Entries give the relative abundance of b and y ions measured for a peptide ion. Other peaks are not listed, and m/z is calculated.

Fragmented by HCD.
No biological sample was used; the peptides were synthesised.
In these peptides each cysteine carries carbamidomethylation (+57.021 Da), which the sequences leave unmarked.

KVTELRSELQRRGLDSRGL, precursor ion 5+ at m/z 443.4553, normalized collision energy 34
#1 386.555   20 "y10^3"
#2 424.249   100 "y11^3"
#3 432.257   100 "y4"
#4 437.249   10 "y8^2"
#5 458.261   10 "b4"
#6 472.264   20 "b8^2"
#7 496.274   60 "y13^3"
#8 547.283   20 "y5"
#9 548.308   10 "y14^3"
#10 586.003   20 "y15^3"
#11 623.682   70 "b16^3"
#12 629.017   30 "y16^3"
#13 662.699   70 "y17^3"

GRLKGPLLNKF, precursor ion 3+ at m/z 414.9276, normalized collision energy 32
#1 166.086   100 "y1"
#2 214.130   54 "b2"
#3 228.158   3 "b4^2"
#4 256.669   25 "b5^2"
#5 261.158   12 "y4^2"
#6 294.181   47 "y2"
#7 305.195   33 "b6^2"
#8 327.214   22 "b3"
#9 361.737   49 "b7^2"
#10 366.226   19 "y6^2"
#11 408.224   32 "y3"
#12 418.279   24 "b8^2"
#13 455.309   93 "b4"
#14 475.301   19 "b9^2"
#15 512.330   83 "b5"
#16 521.308   36 "y4"
#17 539.348   17 "b10^2"
#18 609.383   5 "b6"
#19 634.392   25 "y5"
#20 722.467   28 "b7"
#21 731.445   4 "y6"
#22 788.466   3 "y7"
#23 835.551   26 "b8"
#24 949.594   17 "b9"

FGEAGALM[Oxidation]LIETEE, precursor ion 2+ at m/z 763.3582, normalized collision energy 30
#1 148.060   100 "y1"
#2 205.097   29 "b2"
#3 277.103   37 "y2"
#4 334.140   31 "b3"
#5 378.151   45 "y3"
#6 405.177   16 "b4"
#7 462.198   6 "b5"
#8 507.193   24 "y4"
#9 533.235   24 "b6"
#10 620.277   10 "y5"
#11 646.320   27 "b7"
#12 733.361   8 "y6"
#13 793.355   58 "b8"
#14 906.439   89 "b9"
#15 1019.523   34 "b10"
#16 1148.566   24 "b11"

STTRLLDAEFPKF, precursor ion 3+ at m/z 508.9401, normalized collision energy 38
#1 166.086   29 "y1"
#2 189.087   20 "b2"
#3 196.121   2 "y3^2"
#4 223.622   6 "b4^2"
#5 269.655   3 "y4^2"
#6 280.164   3 "b5^2"
#7 294.181   42 "y2"
#8 391.234   100 "y3"
#9 394.219   2 "b7^2"
#10 446.236   37 "b4"
#11 538.302   26 "y4"
#12 559.320   25 "b5"
#13 667.345   5 "y5"
#14 668.867   5 "y11^2"
#15 672.404   10 "b6"
#16 738.382   5 "y6"
#17 787.431   46 "b7"
#18 853.409   6 "y7"
#19 858.468   13 "b8"
#20 987.511   11 "b9"
#21 1134.579   2 "b10"

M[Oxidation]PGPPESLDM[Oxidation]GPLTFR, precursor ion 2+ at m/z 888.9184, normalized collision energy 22
#1 175.119   3 "y1"
#2 245.095   9 "b2"
#3 302.117   5 "b3"
#4 322.187   5 "y2"
#5 399.170   2 "b4"
#6 423.235   4 "y3"
#7 633.372   1 "y5"
#8 690.393   5 "y6"
#9 738.364   32 "y13^2"
#10 766.874   100 "y14^2"
#11 815.401   8 "y15^2"
#12 825.381   6 "b8"
#13 837.429   9 "y7"
#14 940.408   4 "b9"
#15 952.456   8 "y8"
#16 1065.540   4 "y9"
#17 1152.572   8 "y10"
#18 1378.667   7 "y12"
#19 1475.720   13 "y13"
#20 1532.741   8 "y14"

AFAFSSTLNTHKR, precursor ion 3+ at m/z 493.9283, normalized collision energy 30
#1 175.119   29 "y1"
#2 219.113   65 "b2"
#3 290.150   16 "b3"
#4 303.214   6 "y2"
#5 384.727   5 "y6^2"
#6 435.251   8 "y7^2"
#7 440.273   6 "y3"
#8 478.767   22 "y8^2"
#9 522.283   68 "y9^2"
#10 541.320   8 "y4"
#11 595.817   56 "y10^2"
#12 631.336   100 "y11^2"
#13 655.363   19 "y5"
#14 704.870   6 "y12^2"
#15 768.448   14 "y6"
#16 869.495   11 "y7"
#17 956.527   12 "y8"
#18 1043.559   18 "y9"